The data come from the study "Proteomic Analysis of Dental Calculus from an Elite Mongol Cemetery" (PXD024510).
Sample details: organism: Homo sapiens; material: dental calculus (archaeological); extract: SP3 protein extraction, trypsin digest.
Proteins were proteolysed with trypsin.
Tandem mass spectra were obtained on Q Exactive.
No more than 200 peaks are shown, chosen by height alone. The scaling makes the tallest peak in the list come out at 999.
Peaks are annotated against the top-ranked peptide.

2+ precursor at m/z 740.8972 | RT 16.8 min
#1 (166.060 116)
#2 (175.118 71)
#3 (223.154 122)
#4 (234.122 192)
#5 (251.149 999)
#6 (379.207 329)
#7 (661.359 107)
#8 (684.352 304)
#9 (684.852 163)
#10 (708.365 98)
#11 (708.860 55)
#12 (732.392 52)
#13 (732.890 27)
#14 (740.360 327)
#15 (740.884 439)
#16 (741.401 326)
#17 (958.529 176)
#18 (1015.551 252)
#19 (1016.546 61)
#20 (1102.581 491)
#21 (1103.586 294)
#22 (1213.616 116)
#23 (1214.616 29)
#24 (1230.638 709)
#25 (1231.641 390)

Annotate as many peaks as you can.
{"175.12": "y1", "223.15": "a2", "251.15": "b2", "379.21": "b3", "661.36": "y6", "684.35": "y13^2", "684.85": "y13^2 M+1", "958.53": "y9", "1015.55": "y10", "1016.55": "y10 M+1", "1102.58": "y11", "1103.59": "y11 M+1", "1213.62": "y12-NH3", "1214.62": "y12-NH3 M+1", "1230.64": "y12", "1231.64": "y12 M+1"}

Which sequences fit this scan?
LHQSGPTVSQTVAR
Conf.: 99%